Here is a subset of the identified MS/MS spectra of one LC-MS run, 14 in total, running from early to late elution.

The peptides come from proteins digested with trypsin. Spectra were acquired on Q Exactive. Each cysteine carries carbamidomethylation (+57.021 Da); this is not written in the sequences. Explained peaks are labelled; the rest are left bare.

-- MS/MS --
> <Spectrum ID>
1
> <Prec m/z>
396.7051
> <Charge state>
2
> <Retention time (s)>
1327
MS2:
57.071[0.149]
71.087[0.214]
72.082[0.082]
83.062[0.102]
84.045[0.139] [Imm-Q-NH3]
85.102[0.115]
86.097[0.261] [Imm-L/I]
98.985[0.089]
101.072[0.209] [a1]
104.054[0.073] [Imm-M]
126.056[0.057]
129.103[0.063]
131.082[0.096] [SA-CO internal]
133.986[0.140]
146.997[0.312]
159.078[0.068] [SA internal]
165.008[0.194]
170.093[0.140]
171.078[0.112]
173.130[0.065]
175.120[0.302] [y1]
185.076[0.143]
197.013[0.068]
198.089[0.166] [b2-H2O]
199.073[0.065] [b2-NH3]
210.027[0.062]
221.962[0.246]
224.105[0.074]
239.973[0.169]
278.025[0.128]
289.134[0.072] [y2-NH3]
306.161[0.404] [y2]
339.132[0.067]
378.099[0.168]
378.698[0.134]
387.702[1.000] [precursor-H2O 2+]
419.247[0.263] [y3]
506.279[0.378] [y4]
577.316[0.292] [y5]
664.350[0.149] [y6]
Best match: QSASIMR
Estimated probability: 99%
Alternative assignments: none close
Modified residues: none
Molecular formula: C31H57N11O11S
Theoretical neutral mass: 791.3960 Da
Intensity explained: 56%
Backbone bonds with an ion: 6 of 6
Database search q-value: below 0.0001

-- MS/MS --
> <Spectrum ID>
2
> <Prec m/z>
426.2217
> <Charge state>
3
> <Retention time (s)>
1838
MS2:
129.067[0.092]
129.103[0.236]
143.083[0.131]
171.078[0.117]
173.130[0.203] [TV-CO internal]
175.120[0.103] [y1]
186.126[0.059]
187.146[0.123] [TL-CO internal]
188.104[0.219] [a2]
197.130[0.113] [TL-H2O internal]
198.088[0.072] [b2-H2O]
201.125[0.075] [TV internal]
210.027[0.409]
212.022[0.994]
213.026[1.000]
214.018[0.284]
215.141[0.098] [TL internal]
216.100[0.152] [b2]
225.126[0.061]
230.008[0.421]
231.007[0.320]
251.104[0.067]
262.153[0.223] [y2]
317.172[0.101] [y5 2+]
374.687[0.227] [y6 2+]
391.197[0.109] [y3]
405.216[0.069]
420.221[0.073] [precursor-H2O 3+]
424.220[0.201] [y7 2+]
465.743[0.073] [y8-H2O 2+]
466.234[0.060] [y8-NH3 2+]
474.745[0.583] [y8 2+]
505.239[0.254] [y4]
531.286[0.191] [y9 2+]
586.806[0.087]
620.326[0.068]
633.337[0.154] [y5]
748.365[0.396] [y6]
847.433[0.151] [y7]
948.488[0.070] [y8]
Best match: NTLTVDKNESR
Estimated probability: 99%
Alternative assignments: none close
Modified residues: none
Molecular formula: C51H89N17O21
Theoretical neutral mass: 1275.6419 Da
Intensity explained: 48%
Backbone bonds with an ion: 9 of 10
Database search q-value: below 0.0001

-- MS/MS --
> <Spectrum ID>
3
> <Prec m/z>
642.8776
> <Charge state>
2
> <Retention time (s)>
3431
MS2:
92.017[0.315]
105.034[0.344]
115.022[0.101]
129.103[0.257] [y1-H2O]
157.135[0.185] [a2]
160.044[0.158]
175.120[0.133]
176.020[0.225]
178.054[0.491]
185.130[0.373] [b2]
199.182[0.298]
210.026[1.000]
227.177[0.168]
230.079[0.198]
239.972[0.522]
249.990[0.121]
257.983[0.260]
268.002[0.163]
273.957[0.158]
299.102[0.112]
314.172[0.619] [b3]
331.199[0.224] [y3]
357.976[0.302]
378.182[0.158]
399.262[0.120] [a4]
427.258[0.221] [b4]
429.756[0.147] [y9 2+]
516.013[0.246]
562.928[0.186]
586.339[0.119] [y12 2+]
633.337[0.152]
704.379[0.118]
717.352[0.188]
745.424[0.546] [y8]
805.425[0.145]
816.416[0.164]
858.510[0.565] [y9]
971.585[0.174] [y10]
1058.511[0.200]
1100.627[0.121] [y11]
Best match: IAEILTGGAKPSK
Estimated probability: 99%
Alternative assignments: none close
Modified residues: none
Molecular formula: C57H101N15O18
Theoretical neutral mass: 1283.7449 Da
Intensity explained: 36%
Backbone bonds with an ion: 6 of 12
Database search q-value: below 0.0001
Likely also present: DNSYTAGVVCAK/2 at m/z 642.80, with b2 230.079, y3 378.182, y6 633.337, y7 704.379, y8 805.425

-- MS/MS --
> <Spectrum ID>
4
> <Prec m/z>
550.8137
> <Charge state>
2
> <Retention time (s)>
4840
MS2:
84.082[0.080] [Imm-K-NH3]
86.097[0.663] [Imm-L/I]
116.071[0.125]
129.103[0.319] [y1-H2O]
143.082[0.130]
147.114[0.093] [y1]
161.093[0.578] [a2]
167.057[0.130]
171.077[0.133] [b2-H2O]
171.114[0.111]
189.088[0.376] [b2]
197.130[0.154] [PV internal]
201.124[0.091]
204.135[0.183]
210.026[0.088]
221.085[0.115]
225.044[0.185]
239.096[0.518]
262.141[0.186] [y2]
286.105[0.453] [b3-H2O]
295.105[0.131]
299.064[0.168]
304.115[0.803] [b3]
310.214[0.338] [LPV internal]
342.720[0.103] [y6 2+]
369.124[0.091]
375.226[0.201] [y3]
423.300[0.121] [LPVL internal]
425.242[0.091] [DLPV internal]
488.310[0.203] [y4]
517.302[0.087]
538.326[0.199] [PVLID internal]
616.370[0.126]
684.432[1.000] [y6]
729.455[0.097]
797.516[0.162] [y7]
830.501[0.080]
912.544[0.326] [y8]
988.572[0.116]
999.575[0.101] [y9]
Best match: TSDLPVLIDK
Estimated probability: 99%
Alternative assignments: none close
Modified residues: none
Molecular formula: C49H85N11O17
Theoretical neutral mass: 1099.6125 Da
Intensity explained: 72%
Backbone bonds with an ion: 8 of 9
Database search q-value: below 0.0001
Likely also present: LGTTLVEAIKG/2 at m/z 551.33, with b2 171.114, y2 204.135, y5 517.302, y6 616.370, y7 729.455, y8 830.501, y10 988.572

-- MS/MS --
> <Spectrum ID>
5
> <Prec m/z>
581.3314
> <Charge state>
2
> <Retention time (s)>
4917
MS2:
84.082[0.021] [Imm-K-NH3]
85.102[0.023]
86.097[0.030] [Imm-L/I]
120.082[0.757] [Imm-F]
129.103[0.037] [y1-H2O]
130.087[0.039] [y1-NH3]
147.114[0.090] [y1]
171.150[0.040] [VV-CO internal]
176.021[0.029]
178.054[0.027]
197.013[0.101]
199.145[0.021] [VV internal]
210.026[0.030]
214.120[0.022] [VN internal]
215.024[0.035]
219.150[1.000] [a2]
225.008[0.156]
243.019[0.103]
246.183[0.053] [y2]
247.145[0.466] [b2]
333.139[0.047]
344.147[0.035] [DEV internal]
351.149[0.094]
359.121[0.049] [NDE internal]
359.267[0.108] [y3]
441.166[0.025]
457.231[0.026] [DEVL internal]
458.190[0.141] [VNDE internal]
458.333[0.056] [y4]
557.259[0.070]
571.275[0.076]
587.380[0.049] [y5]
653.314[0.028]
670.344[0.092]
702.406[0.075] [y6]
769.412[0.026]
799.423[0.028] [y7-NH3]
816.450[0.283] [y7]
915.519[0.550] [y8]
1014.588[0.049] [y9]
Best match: FVVNDEVLVK
Estimated probability: 99%
Alternative assignments: none close
Modified residues: none
Molecular formula: C54H88N12O16
Theoretical neutral mass: 1160.6441 Da
Intensity explained: 81%
Backbone bonds with an ion: 9 of 9
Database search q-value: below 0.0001

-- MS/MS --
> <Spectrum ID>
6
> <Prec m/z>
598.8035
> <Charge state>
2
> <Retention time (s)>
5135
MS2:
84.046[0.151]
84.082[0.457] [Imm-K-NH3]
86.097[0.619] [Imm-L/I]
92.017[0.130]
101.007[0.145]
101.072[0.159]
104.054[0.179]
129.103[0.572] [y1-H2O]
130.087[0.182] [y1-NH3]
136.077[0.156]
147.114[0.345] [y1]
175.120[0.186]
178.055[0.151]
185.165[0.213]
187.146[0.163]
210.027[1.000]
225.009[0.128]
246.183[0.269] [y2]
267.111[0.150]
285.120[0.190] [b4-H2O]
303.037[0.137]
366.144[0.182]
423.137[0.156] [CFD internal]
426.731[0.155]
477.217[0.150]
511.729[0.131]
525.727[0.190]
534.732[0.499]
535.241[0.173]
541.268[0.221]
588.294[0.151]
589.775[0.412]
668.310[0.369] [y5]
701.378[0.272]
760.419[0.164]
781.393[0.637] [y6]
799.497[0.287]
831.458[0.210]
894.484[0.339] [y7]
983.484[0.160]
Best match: GGSTLICFDVK
Estimated probability: 99%
Alternative assignments: none close
Modified residues: only the fixed ones
Molecular formula: C52H85N13O17S
Theoretical neutral mass: 1195.5907 Da
Intensity explained: 39%
Backbone bonds with an ion: 5 of 10
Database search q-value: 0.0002

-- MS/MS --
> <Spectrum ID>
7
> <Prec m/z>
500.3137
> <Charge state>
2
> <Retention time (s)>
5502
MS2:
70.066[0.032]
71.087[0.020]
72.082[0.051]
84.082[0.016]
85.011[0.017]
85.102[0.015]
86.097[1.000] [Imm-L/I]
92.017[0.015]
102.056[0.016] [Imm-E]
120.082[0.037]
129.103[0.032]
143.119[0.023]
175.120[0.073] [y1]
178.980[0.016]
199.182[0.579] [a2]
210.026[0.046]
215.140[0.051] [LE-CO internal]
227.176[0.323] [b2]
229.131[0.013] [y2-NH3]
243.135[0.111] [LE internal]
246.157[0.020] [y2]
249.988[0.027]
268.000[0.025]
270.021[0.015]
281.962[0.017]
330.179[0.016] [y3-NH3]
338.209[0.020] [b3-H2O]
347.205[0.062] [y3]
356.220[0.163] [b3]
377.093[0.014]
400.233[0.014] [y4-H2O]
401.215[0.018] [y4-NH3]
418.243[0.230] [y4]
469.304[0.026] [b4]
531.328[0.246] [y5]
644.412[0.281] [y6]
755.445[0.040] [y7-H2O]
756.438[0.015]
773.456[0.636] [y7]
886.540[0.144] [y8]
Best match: ILELLATAR
Estimated probability: 99%
Alternative assignments: none close
Modified residues: none
Molecular formula: C45H82N12O13
Theoretical neutral mass: 998.6124 Da
Intensity explained: 90%
Backbone bonds with an ion: 8 of 8
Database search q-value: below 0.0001

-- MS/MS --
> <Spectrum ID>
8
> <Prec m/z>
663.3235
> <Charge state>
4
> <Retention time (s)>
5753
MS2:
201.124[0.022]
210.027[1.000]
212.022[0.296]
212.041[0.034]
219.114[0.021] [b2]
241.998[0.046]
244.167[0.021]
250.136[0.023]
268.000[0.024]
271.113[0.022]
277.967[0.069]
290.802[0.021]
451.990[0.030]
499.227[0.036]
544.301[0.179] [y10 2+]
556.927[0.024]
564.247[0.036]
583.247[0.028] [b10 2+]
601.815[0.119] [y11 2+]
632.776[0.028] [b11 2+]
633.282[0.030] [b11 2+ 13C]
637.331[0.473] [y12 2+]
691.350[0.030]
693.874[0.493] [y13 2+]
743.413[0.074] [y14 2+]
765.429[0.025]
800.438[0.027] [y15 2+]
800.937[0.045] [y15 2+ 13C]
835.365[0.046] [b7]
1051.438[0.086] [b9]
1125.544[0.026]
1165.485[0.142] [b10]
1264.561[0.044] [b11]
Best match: AFTREDDSENVIADIGERPVSSSR
Estimated probability: 90%
Alternative assignments: none close
Modified residues: none
Molecular formula: C109H176N34O43
Theoretical neutral mass: 2649.2631 Da
Intensity explained: 51%
Backbone bonds with an ion: 8 of 23
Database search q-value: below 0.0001

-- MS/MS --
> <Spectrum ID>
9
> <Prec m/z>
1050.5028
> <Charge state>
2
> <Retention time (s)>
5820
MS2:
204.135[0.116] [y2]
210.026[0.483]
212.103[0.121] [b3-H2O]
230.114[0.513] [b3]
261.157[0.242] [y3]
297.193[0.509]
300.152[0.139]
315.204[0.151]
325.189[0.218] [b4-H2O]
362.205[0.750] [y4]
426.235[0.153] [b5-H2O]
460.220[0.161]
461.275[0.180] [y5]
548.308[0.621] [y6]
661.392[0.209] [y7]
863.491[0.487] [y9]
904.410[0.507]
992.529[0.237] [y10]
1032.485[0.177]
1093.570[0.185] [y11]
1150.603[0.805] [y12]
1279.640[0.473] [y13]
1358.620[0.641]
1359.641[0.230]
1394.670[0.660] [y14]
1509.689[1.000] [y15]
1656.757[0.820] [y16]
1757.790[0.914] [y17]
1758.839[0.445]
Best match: AGTITFDDEGTETTLSVTGGK
Estimated probability: 99%
Alternative assignments: none close
Modified residues: none
Molecular formula: C88H142N22O37
Theoretical neutral mass: 2098.9906 Da
Intensity explained: 72%
Backbone bonds with an ion: 16 of 20
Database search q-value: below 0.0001

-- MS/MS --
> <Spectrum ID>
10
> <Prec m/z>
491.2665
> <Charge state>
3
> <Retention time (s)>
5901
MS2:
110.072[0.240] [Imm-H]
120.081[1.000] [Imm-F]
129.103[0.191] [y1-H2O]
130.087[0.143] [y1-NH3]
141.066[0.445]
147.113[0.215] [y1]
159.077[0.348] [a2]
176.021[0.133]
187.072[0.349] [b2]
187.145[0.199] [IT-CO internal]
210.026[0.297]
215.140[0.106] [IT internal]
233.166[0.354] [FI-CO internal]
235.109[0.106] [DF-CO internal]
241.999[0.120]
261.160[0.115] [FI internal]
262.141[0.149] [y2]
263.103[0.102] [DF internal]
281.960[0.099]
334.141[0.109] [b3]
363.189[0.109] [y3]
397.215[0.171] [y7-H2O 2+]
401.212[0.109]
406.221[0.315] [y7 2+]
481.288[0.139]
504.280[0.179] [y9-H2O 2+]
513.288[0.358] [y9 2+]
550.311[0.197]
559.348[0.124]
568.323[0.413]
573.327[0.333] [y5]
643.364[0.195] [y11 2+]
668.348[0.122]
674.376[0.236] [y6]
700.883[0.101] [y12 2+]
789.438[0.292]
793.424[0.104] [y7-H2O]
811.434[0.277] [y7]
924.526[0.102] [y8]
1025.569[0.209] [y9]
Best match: ADFITLHTPLTDK
Estimated probability: 99%
Alternative assignments: none close
Modified residues: none
Molecular formula: C67H106N16O21
Theoretical neutral mass: 1470.7718 Da
Intensity explained: 72%
Backbone bonds with an ion: 11 of 12
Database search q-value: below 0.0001

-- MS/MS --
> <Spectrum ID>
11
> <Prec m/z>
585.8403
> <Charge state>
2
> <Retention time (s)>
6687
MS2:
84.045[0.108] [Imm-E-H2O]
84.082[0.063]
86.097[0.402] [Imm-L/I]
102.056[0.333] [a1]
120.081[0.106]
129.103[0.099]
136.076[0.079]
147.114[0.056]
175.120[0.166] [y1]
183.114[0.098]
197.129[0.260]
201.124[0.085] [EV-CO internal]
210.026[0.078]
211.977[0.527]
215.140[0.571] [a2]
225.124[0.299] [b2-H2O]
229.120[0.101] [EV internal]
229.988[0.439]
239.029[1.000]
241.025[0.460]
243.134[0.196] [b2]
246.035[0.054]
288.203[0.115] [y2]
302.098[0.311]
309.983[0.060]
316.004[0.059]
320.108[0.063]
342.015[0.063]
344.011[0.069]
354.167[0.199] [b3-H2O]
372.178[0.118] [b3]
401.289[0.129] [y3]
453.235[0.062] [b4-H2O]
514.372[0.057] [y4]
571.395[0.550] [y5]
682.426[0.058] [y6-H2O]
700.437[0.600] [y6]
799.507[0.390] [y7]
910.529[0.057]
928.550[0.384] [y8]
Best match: ELEVEGLLLR
Estimated probability: 99%
Alternative assignments: none close
Modified residues: none
Molecular formula: C52H91N13O17
Theoretical neutral mass: 1169.6656 Da
Intensity explained: 55%
Backbone bonds with an ion: 8 of 9
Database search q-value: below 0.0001

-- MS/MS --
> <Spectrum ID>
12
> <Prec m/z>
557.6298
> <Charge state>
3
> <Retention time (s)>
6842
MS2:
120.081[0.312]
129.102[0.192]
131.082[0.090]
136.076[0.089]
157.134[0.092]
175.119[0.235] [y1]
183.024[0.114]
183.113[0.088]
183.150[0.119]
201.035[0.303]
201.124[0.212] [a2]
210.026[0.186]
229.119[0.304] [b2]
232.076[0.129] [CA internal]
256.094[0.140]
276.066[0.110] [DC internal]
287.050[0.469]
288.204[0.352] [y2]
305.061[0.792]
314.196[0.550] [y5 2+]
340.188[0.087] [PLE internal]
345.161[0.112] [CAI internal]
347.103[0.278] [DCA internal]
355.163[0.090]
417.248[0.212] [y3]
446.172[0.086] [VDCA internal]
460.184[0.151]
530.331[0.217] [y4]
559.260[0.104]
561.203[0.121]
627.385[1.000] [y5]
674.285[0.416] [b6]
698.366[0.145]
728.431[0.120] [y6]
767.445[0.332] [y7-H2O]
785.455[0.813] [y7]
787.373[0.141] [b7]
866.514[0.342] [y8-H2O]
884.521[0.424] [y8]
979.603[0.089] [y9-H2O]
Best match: LDVDCAIVGTPLEIR
Estimated probability: 99%
Alternative assignments: none close
Modified residues: only the fixed ones
Molecular formula: C72H123N19O24S
Theoretical neutral mass: 1669.8709 Da
Intensity explained: 65%
Backbone bonds with an ion: 10 of 14
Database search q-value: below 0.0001

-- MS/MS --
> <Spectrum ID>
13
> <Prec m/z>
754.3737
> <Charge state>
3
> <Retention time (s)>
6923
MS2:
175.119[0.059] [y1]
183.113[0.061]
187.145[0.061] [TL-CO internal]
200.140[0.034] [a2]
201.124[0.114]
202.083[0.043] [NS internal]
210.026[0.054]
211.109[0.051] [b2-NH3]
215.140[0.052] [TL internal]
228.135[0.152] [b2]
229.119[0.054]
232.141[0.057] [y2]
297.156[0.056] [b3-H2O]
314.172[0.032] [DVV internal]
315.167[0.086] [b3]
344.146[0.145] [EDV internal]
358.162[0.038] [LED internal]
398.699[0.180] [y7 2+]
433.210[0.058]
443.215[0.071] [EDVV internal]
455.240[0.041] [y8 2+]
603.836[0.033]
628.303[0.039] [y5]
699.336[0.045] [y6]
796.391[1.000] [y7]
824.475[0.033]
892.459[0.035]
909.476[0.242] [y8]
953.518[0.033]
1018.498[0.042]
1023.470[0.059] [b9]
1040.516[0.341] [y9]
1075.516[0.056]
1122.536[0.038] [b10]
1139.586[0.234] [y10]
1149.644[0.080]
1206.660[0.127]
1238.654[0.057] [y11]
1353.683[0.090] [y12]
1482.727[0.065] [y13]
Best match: INSYSTLEDVVMLPACHVGR
Estimated probability: 99%
Alternative assignments: none close
Modified residues: only the fixed ones
Molecular formula: C97H157N27O31S2
Theoretical neutral mass: 2260.0980 Da
Intensity explained: 81%
Backbone bonds with an ion: 13 of 19
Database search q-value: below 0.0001

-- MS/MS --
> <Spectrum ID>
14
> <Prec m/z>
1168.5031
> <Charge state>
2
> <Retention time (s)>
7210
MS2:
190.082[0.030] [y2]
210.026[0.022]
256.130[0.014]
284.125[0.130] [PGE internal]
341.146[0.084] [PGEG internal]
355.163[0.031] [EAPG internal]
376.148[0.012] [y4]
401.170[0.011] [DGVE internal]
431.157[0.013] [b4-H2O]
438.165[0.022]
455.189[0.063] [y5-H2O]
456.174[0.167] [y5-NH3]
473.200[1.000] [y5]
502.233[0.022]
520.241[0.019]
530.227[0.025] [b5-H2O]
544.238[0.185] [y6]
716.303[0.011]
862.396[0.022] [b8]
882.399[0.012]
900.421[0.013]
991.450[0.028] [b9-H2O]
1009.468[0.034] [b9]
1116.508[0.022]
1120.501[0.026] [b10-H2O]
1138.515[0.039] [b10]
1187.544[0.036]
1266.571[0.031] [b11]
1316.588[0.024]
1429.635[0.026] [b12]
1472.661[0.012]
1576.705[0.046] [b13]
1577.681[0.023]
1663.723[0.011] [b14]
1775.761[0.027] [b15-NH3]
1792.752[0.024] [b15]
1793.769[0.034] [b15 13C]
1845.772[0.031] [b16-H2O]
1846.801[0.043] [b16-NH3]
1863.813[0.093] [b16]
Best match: EFDGVEGKFEQYFSEAPGEGN
Estimated probability: 99%
Alternative assignments: none close
Modified residues: none
Molecular formula: C104H142N24O38
Theoretical neutral mass: 2334.9917 Da
Intensity explained: 90%
Backbone bonds with an ion: 11 of 20
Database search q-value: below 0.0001